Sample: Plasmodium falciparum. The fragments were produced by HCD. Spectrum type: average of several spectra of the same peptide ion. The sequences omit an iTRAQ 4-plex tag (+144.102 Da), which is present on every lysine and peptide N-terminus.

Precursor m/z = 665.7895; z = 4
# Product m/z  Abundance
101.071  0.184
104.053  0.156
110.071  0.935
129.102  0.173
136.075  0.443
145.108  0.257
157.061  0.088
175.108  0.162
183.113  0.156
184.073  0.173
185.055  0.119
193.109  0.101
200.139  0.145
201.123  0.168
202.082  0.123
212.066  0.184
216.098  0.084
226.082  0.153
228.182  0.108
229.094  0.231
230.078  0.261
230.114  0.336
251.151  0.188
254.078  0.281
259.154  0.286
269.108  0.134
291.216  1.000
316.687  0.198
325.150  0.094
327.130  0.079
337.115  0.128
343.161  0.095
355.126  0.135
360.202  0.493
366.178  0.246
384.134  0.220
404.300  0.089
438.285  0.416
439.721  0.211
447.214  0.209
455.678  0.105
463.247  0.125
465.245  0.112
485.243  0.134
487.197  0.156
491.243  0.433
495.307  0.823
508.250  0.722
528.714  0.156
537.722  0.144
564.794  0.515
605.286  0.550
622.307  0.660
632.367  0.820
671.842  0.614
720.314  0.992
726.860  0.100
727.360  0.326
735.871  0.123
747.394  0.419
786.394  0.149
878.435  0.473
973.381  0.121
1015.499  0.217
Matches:
1) NTMNDSS(ph)DTQVDIHMDHGFK: low
2) NTMNDS(ph)SDTQVDIHMDHGFK: low
The peaks do not settle the modification site.
What each peak is (first sequence): 291.216 y1, 720.314 b5, 110.071 imm H, 495.307 y3, 632.367 y4, 508.250 y7(2+), 622.307 y9(2+), 671.842 y10(2+), 605.286 b4, 564.794 y8(2+), 360.202 b2, 878.435 y6, 491.243 b3, 747.394 y5, 438.285 y2, 230.114 internal TQ, 727.360 y11-NH3(2+), 259.154 b1, 230.078 internal ND, 145.108 cleaved tag, 366.178 internal DIH, 384.134 internal HMD, 1015.499 y7, 439.721 y6(2+), 316.687 y4(2+), 251.151 internal IH, 101.071 imm Q, 104.053 imm M, 786.394 y12(2+), 269.108 internal HM, 463.247 a3, 202.082 internal ND-CO, 735.871 y11(2+), 465.245 internal VDIH, 726.860 y11-H2O(2+), 343.161 internal QVD